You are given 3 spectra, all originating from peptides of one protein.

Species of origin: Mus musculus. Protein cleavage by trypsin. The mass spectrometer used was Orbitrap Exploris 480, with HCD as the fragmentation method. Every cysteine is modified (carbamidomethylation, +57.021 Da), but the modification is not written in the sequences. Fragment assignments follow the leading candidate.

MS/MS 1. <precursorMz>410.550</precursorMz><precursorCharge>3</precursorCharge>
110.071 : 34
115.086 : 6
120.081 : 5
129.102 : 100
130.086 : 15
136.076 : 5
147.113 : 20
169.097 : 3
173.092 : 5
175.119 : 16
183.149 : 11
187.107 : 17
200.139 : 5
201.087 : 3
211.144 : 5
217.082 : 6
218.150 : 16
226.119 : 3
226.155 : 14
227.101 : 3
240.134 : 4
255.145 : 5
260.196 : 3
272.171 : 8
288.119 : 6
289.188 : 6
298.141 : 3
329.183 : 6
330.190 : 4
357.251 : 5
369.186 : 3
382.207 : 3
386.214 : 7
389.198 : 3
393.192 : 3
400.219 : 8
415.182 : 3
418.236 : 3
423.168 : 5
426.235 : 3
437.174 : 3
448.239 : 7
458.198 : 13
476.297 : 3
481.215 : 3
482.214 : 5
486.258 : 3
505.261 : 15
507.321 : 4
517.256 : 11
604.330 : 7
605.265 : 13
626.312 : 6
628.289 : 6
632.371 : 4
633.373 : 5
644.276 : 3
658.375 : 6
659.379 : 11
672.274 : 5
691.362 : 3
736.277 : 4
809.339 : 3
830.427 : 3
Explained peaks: y1-H2O = 129.10, y1-NH3 = 130.09, y1 = 147.11, a2 = 173.09, y2-H2O = 200.14, b2 = 201.09, y2 = 218.15, b5-H2O(2+) = 240.13, SEA internal = 288.12, y3 = 289.19, APE internal = 298.14, b3 = 329.18, b4-H2O = 382.21, b4 = 400.22, EKAP internal = 426.24, y5 = 505.26, y6 = 604.33, b6 = 626.31, y8 = 830.43
Proposed sequence: AEKAPEVSEAAK, probability 0.99

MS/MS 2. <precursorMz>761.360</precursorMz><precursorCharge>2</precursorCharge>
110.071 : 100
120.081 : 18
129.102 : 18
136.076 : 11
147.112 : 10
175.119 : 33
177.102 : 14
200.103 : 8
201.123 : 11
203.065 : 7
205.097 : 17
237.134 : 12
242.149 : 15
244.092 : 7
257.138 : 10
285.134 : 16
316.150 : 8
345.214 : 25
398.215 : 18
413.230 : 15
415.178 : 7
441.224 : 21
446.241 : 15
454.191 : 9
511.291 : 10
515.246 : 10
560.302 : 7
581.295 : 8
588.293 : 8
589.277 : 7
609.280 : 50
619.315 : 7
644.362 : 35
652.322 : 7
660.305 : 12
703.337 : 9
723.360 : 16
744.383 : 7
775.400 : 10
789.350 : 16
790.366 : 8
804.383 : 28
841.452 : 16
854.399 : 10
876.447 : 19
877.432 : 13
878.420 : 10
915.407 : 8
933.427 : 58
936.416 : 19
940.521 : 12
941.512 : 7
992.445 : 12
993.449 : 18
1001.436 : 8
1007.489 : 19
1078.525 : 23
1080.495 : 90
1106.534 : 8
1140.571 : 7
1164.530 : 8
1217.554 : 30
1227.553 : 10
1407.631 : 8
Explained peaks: y1-H2O = 129.10, y1 = 147.11, b2 = 203.07, b3 = 316.15, y3 = 345.21, b5 = 515.25, y6 = 644.36, y7 = 775.40, y8 = 876.45, y9 = 1007.49, y10 = 1078.53
Proposed sequence: SDLQAMTMPTTPTK, probability 0.90

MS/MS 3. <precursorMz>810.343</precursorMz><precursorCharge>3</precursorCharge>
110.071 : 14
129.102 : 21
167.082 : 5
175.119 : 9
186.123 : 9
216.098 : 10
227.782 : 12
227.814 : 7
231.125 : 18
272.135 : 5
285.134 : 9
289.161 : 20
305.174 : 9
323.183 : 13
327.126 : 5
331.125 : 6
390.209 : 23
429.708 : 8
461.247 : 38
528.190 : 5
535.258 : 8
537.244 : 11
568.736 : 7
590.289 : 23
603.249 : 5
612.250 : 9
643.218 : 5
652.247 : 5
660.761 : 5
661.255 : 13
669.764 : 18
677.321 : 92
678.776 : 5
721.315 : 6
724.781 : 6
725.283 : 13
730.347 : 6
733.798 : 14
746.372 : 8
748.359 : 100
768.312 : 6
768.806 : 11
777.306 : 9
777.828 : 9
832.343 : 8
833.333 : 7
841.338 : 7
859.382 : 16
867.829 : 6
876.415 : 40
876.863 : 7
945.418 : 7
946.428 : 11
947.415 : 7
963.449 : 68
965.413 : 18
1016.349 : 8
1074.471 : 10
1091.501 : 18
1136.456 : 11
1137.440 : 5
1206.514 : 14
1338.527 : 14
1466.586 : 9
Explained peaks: imm H = 110.07, y1 = 175.12, b2 = 186.12, QS internal = 216.10, y5(2+) = 231.13, y3-NH3 = 272.14, y3 = 289.16, b3-H2O = 305.17, b3 = 323.18, SDQ internal = 331.13, y4 = 390.21, y9-H2O(2+) = 429.71, y5 = 461.25, PDGEE internal = 528.19, b5 = 535.26, y11-H2O(2+) = 537.24, b11(2+) = 568.74, y6 = 590.29, b12-H2O(2+) = 603.25, b12(2+) = 612.25, PDGEED internal = 643.22, b13-H2O(2+) = 660.76, b13-NH3(2+) = 661.26, b13(2+) = 669.76, y7 = 677.32, b7 = 721.32, b14-H2O(2+) = 724.78, b14-NH3(2+) = 725.28, y8-H2O = 730.35, b14(2+) = 733.80, y8 = 748.36, b15-H2O(2+) = 768.31, b15-NH3(2+) = 768.81, b15(2+) = 777.31, b8-NH3 = 833.33, b16(2+) = 841.34, y9-NH3 = 859.38, y9 = 876.42, b17(2+) = 876.86, y10-NH3 = 946.43, y10 = 963.45, y11-NH3 = 1074.47, y11 = 1091.50, b11 = 1136.46, y12 = 1206.51, b13 = 1338.53, b14 = 1466.59
Proposed sequence: GKHPDGEEDGNSDQSQASEATGGR, probability 0.99

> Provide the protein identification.
Melanoma-associated antigen D1 (Maged2, Q9ER67).

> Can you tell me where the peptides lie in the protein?
AEKAPEVSEAAK (45-56), SDLQAMTMPTTPTK (111-124), GKHPDGEEDGNSDQSQASEATGGR (180-203).

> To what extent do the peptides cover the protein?
The peptides include 50 of the 616 residues of the protein (8%).